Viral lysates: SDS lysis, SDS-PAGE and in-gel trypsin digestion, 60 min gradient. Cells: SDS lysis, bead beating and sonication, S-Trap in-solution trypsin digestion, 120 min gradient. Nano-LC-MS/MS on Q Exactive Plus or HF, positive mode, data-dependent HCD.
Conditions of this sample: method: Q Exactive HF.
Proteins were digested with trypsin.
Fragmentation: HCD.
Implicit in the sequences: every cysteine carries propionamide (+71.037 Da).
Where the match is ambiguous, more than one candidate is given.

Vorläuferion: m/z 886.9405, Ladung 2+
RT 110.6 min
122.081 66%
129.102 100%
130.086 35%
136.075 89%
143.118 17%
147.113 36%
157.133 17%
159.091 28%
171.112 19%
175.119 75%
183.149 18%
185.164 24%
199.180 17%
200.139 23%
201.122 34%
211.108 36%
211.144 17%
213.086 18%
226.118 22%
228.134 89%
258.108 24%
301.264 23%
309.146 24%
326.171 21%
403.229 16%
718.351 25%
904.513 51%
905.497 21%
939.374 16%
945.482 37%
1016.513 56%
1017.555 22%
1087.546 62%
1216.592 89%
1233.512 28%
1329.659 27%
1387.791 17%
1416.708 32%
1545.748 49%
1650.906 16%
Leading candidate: no reliable match
Measured neutral mass: 1771.866 Da